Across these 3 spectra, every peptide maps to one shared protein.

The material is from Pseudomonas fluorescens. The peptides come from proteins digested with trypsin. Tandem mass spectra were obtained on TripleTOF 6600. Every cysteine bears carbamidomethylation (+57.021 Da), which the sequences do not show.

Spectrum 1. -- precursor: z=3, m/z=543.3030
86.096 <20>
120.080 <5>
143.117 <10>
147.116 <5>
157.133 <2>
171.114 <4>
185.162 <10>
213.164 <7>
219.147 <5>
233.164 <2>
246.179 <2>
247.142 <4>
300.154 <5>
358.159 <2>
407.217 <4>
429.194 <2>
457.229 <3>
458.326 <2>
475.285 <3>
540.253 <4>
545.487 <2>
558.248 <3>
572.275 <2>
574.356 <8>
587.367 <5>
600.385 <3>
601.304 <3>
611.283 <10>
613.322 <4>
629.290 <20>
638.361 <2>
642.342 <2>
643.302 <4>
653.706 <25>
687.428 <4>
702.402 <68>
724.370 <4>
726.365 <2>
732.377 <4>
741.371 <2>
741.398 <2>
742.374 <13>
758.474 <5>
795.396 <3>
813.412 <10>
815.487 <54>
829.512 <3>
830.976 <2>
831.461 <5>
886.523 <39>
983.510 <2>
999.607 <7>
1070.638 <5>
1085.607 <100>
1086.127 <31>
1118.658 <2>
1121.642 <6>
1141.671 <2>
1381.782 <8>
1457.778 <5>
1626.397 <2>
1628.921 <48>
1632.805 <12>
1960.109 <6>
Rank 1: GLGGSDAALALDEIVVK (98%)
Annotated peaks: 702.402 [y(6)]; 815.487 [y(7)]; 886.523 [y(8)]; 86.096 [imm(L/I)]; 629.290 [b(8)]; 742.374 [b(9)]; 143.117 [a(2)]; 611.283 [b(8)-H2O]; 813.412 [b(10)]; 999.607 [y(9)]; 587.367 [y(5)]; 1457.778 [y(15)]; 1070.638 [y(10)]; 300.154 [internal-ALD]; 171.114 [b(2)]; 724.370 [b(9)-H2O]; 457.229 [internal-DEIV]; 558.248 [b(7)]; 795.396 [b(10)-H2O]; 246.179 [y(2)]; 458.326 [y(4)]; 358.159 [internal-LDE]; 1141.671 [y(11)]; 429.194 [internal-ALDE]

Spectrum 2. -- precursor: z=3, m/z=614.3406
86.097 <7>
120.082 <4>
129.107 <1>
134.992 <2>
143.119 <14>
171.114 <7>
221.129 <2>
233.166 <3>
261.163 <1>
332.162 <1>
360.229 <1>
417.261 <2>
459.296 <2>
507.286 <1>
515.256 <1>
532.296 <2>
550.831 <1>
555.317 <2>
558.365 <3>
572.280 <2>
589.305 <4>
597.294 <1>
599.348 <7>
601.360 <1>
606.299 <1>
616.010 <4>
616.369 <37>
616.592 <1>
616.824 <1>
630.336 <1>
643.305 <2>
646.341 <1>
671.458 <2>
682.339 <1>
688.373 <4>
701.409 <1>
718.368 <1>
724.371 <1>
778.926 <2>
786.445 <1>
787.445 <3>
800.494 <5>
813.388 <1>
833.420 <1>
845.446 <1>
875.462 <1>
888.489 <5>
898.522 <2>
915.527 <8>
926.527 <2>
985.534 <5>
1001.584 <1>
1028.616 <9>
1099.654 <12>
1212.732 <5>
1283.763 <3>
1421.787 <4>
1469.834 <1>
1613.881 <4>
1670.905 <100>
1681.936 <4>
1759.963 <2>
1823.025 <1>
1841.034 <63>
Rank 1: GLGGSDAALALDEIVVKGR (90%); else GLGGGDATLALDEIVVKGR (10%)
More than one peptide fits the precursor and some of the fragments.
Annotated peaks (top candidate): 1670.905 [y(17)]; 143.119 [a(2)]; 1099.654 [y(10)]; 1028.616 [y(9)]; 915.527 [y(8)]; 171.114 [b(2)]; 86.097 [imm(L/I)]; 1212.732 [y(11)]; 800.494 [y(7)]; 1613.881 [y(16)]; 1283.763 [y(12)]; 558.365 [y(5)]; 671.458 [y(6)]; 778.926 [y(15)(2+)]; 459.296 [y(4)]; 724.371 [b(9)-H2O]; 1469.834 [y(14)]; 360.229 [y(3)]

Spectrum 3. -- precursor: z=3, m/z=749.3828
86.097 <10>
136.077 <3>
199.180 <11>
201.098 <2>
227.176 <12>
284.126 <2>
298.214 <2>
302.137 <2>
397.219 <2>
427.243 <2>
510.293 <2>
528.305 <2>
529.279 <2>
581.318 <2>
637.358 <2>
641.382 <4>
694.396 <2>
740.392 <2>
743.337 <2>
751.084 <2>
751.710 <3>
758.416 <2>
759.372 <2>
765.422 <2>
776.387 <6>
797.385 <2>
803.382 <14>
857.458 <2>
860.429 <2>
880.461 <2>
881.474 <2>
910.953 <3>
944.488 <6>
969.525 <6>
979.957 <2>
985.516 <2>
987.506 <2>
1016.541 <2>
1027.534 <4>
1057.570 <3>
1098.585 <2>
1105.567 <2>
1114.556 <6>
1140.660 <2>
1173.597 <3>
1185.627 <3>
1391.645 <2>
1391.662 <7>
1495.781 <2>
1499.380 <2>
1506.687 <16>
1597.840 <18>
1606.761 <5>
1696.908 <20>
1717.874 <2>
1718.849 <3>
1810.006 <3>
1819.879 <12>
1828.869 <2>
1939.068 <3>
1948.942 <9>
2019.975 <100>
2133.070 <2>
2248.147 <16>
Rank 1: LLAETLVDGGYSFDQFKSQK (99%)
Annotated peaks: 2019.975 [y(18)]; 1506.687 [y(13)]; 803.382 [y(14)(2+)]; 1819.879 [y(16)]; 227.176 [b(2)]; 199.180 [a(2)]; 86.097 [imm(L/I)]; 1948.942 [y(17)]; 1391.662 [y(12)]; 969.525 [b(10)]; 1114.556 [y(9)]; 641.382 [b(6)]; 1027.534 [y(8)]; 1718.849 [y(15)]; 136.077 [imm(Y)]; 528.305 [b(5)]; 880.461 [y(7)]; 765.422 [y(6)]; 637.358 [y(5)]; 2133.070 [y(19)]; 284.126 [internal-AET-H2O]; 302.137 [internal-AET]; 298.214 [b(3)]; 510.293 [b(5)-H2O]

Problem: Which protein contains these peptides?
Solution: Probable cytosol aminopeptidase (pepA, A0A5E6RY55).

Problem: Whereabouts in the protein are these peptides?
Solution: GLGGSDAALALDEIVVK (102-118), GLGGSDAALALDEIVVKGR (102-120), LLAETLVDGGYSFDQFKSQK (128-147).

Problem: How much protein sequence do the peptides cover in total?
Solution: The sequence coverage is 39 of 496 residues, equal to 8%.